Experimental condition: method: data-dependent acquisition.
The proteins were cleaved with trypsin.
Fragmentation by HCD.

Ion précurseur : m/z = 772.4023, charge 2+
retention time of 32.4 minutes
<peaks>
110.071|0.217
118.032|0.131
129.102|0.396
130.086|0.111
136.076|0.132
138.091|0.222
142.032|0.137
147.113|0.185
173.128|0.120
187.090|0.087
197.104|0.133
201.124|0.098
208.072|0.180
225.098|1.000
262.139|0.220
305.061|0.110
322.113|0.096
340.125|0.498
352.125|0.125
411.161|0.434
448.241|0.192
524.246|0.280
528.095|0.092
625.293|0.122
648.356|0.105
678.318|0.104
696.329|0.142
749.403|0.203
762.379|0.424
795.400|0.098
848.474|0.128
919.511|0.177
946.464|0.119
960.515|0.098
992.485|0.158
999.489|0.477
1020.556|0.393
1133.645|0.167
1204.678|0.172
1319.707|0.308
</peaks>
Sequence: SHDALTAVTSLSVDK (prob. 0.99)
Mods: none | Formula: C65H110N18O25 | Monoisotopic mass: 1542.7890 Da | Error: +0.7 ppm | Backbone bonds with an ion: 11 of 14 | Observed mass: 1542.790 Da | Order not fixed by the main ion series: S1-H2, S10-L11, S12-V13
Peak identities: H immonium at 110.07; y1-H2O at 129.10; y1-NH3 at 130.09; y1 at 147.11; internal-VT-CO at 173.13; a2 at 197.10; internal-VT at 201.12; b2 at 225.10; y2 at 262.14; b3-H2O at 322.11; b3 at 340.13; b4 at 411.16; y4 at 448.24; b5 at 524.25; b6 at 625.29; y6 at 648.36; b7-H2O at 678.32; b7 at 696.33; y7 at 749.40; b8 at 795.40; y8 at 848.47; y9 at 919.51; y10 at 1020.56; y11 at 1133.65; y12 at 1204.68; y13 at 1319.71